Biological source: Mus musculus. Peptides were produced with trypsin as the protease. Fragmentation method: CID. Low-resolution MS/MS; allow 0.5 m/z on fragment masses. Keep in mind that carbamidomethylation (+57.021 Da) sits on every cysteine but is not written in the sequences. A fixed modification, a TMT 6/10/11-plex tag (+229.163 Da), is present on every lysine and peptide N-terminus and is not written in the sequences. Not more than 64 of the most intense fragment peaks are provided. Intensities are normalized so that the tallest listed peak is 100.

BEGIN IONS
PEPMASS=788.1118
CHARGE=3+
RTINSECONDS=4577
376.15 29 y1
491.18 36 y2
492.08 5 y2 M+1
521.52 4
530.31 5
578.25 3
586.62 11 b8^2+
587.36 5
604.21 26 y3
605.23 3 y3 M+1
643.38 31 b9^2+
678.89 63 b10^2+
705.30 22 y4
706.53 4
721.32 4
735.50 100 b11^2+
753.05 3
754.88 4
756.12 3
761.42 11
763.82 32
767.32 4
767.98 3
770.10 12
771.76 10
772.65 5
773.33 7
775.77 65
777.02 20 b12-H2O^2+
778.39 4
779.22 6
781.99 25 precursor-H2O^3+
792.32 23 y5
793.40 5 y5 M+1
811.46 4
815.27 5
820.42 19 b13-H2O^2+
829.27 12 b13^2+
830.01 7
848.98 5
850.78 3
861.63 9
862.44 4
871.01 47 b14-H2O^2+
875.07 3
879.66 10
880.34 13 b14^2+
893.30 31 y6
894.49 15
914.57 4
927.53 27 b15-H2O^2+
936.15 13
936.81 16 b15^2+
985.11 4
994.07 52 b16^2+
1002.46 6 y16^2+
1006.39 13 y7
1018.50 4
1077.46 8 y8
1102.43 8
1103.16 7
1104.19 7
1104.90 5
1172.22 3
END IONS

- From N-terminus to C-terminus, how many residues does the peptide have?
  It has 17 residues.

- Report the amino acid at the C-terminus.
  K (lysine).

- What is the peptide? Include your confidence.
  ESEREQAILALTSTLDK
Est. probability: 0.99
Alternative assignments: n/a